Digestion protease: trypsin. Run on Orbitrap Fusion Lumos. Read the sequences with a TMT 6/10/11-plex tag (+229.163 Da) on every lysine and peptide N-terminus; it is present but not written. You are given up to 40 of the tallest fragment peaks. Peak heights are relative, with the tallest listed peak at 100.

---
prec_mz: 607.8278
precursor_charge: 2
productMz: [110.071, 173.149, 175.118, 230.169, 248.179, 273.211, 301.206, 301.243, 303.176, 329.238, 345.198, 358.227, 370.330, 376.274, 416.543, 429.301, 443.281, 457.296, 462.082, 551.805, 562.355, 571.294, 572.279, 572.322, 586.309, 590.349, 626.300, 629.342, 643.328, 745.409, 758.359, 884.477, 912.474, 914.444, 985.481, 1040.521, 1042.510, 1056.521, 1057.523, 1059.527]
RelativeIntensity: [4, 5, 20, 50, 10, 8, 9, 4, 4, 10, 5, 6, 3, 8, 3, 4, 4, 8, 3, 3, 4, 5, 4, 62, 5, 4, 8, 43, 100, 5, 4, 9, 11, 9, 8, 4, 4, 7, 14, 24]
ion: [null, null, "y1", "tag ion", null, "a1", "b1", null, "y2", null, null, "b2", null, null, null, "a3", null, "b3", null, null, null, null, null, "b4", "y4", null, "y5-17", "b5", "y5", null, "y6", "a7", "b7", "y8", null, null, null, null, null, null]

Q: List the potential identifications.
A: AGVDGPWQR 0.99

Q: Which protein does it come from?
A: Metal transporter (CNNM4, A0A8C0T477), residues 154 to 162.